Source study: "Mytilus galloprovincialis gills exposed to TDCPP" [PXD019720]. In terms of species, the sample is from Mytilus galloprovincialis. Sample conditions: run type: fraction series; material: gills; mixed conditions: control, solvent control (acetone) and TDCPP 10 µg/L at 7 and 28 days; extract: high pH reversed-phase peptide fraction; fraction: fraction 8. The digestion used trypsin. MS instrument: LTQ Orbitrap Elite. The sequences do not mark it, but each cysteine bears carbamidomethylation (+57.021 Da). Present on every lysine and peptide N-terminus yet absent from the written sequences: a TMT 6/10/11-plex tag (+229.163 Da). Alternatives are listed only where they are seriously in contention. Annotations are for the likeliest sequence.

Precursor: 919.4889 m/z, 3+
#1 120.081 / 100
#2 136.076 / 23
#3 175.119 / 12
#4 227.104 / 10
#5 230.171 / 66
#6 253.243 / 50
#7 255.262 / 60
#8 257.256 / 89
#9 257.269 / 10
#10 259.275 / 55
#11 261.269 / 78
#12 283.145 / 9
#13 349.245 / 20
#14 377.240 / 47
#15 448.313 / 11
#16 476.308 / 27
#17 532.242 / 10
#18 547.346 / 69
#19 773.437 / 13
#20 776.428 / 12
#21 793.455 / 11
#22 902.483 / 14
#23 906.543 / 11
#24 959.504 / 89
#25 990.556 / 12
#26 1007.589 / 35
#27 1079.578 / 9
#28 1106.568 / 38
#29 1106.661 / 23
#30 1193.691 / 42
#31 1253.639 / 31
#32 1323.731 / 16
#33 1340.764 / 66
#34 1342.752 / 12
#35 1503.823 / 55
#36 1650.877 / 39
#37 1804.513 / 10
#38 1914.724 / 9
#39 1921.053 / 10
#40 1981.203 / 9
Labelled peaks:
- 175.119: y1
- 793.455: y4
- 906.543: y5
- 1007.589: y6
- 1106.661: y7
- 1193.691: y8
- 1340.764: y9
- 1503.823: y10
- 1650.877: y11
- 377.240: b1
- 476.308: b2
- 547.346: b3
- 773.437: b5
- 902.483: b6
- 959.504: b7
- 1106.568: b8
- 1253.639: b9
- 776.428: y4-NH3
- 990.556: y6-NH3
- 1323.731: y9-NH3
- 349.245: a1
- 448.313: a2
- 227.104: internal-PE
- 120.081: immonium F
- 136.076: immonium Y
- 230.171: tag ion
Candidates, best first: {"FVAPEEGFFYFSVTICTKR": "99%"}
Matched intensity: 68%; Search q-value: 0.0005; Order not fixed by the main ion series: P4-E5, C16-K18